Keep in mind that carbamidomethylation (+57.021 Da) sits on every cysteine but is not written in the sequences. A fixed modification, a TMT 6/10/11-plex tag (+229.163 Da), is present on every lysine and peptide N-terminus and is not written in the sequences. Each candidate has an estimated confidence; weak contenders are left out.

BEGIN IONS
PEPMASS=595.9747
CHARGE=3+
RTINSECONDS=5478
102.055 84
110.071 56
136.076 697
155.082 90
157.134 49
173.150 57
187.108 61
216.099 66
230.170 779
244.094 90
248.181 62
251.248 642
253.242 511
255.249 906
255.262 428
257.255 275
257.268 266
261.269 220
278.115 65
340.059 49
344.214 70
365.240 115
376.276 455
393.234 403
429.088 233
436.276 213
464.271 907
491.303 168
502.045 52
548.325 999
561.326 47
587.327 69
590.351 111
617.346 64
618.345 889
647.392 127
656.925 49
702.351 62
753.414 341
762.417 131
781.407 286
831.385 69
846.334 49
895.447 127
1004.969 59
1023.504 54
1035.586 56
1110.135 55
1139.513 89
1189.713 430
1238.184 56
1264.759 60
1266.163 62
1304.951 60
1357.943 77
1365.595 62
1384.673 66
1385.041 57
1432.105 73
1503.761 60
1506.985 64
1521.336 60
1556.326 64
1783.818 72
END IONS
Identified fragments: 376.28 -> y1 | 491.30 -> y2 | 548.33 -> y3 | 647.39 -> y4 | 762.42 -> y5 | 393.23 -> b1 | 464.27 -> b2 | 561.33 -> b3 | 618.35 -> b4 | 781.41 -> b5 | 895.45 -> b6 | 1139.51 -> b8 | 365.24 -> a1 | 436.28 -> a2 | 590.35 -> a4 | 753.41 -> a5 | 155.08 -> PG internal | 216.10 -> NE-CO internal | 244.09 -> NE internal | 278.12 -> YN internal | 102.06 -> immonium E | 136.08 -> immonium Y | 230.17 -> tag ion
Candidate: YAPGYNEDVGDK
Match confidence: 0.99
Modifications: only the fixed ones
Calculated monoisotopic mass: 1784.8987 Da
Error: +2.0 ppm
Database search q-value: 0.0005
Taxon: Cyprinodon variegatus
Residues the ladder does not order: none

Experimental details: Organism of origin: Cyprinodon variegatus. Conditions of this sample: run type: fraction series; material: liver; sex: male; TMT mix: 5 ethinyl estradiol 100 ng/L pools and 5 solvent control (DMSO) pools; time: 7 days exposure. Digestion was done with trypsin. The instrument was LTQ Orbitrap Elite.